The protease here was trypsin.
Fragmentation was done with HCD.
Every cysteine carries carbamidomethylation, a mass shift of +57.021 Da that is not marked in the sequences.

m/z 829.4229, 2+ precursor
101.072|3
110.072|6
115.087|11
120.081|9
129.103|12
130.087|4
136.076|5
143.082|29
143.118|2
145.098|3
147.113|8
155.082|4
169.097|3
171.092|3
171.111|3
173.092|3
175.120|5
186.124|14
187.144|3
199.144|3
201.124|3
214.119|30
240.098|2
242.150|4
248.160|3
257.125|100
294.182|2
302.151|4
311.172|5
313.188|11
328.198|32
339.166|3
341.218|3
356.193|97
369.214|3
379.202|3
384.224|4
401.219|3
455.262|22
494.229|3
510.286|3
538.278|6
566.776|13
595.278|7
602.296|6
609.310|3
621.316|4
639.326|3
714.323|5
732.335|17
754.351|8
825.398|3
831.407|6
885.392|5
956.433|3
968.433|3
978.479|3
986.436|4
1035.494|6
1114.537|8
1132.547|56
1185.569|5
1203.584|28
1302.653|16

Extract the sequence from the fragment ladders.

Neutral precursor mass: 1656.831 Da, from m/z 829.4229 at charge 2+.

y series (read from the C-terminus; start 19.018, water plus a proton):
y1 147.113: +128.095 = K
y2 248.160: +101.047 = T
y3 379.202: +131.042 = M
y4 494.229: +115.027 = D
y5 595.278: +101.049 = T
y6 732.335: +137.057 = H
y7 831.407: +99.072 = V
y8 978.479: +147.072 = F
y9 1035.494: +57.015 = G
y10 1132.547: +97.053 = P
y11 1203.584: +71.037 = A
y12 1302.653: +99.069 = V
Whole peptide (MH+) minus the last y ion: 355.19 = a gap, not read here

The b series is read from the N-terminus and starts from a proton (1.007):
b? 143.082: +142.075 = a mass that would fit A + A
b? 257.125: +114.043 = N
b? 356.193: +99.068 = V
b? 455.262: +99.069 = V

The steps fix [142.075 Da]NVVAPGFVHTDMTK, where a mass stands for residues that they leave open.

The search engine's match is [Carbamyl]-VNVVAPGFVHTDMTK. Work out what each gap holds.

Gap 142.075 -> [Carbamyl]-V (142.074)
The whole peptide comes to 1656.829 Da, against 1656.831 measured.

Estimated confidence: very high
Ions assigned: 257.125 [b(2)] | 356.193 [b(3)] | 1132.547 [y(10)] | 328.198 [a(3)] | 214.119 [int NV] | 143.082 [b(1)] | 1203.584 [y(11)] | 455.262 [b(4)] | 732.335 [y(6)] | 1302.653 [y(12)] | 186.124 [int NV-CO] | 566.776 [y(10)^2+] | 129.103 [y(1)-H2O] | 313.188 [int NVV] | 115.087 [a(1)] | 120.081 [Imm-F] | 1114.537 [y(10)-H2O] | 147.113 [y(1)] | 595.278 [y(5)] | 1035.494 [y(9)] | 831.407 [y(7)] | 602.296 [y(11)^2+] | 538.278 [int PGFVH] | 110.072 [Imm-H] | 1185.569 [y(11)-H2O] | 714.323 [y(6)-H2O] | 130.087 [y(1)-NH3] | 302.151 [int PGF] | 384.224 [int NVVA] | 155.082 [int PG] | 248.160 [y(2)] | 199.144 [int VV] | 978.479 [y(8)] | 339.166 [b(3)-NH3] | 169.097 [int AP] | 171.111 [int VA] | 494.229 [y(4)] | 379.202 [y(3)] | 639.326 [int PGFVHT] | 401.219 [int PGFV] | 143.118 [int VA-CO] | 240.098 [b(2)-NH3]